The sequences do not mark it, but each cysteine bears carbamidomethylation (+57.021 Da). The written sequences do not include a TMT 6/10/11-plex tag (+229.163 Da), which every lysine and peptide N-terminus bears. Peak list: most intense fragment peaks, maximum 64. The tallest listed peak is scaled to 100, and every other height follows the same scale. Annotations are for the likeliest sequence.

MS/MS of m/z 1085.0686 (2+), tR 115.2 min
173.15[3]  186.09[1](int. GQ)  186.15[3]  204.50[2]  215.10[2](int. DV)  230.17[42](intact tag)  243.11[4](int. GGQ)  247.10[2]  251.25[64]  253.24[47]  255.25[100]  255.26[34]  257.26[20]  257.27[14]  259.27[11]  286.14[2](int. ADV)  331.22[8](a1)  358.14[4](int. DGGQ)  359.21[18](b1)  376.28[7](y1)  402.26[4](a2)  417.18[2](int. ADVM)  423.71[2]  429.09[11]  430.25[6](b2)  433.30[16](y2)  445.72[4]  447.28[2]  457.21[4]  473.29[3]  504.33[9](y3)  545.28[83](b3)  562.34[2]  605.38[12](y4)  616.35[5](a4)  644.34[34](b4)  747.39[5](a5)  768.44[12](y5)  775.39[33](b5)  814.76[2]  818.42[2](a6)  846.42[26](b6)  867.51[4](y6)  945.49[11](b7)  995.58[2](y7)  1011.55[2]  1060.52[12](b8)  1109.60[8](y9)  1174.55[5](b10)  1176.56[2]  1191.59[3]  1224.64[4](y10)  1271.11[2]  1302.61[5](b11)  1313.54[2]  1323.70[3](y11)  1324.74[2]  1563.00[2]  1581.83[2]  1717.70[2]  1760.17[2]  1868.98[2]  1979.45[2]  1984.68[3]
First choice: EADVMAVDGGQVYTAGK (prob. 0.99)
Modified residues: only the fixed ones
Elemental formula: C88[13C]8H155N21[15N]2O31S
Matched intensity: 52%
Bond coverage: 15 of 16
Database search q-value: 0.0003
From protein: Serotransferrin (A0A3Q2DRA0)
Protein positions: 387-403
Organism: Cyprinodon variegatus
Precursor neutral mass: 2168.123 Da
Order not shown by the fragments: none

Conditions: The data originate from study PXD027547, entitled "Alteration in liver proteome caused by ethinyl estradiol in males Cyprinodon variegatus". Sample organism: Cyprinodon variegatus. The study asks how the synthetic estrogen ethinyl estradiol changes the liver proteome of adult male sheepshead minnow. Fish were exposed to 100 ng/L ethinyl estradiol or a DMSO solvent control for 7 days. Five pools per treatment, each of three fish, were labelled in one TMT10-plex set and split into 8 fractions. Recorded for this sample: run type: fraction series; material: liver; sex: male; TMT mix: 5 ethinyl estradiol 100 ng/L pools and 5 solvent control (DMSO) pools; time: 7 days exposure. Enzymatic digestion was performed using trypsin. The instrument used was LTQ Orbitrap Elite.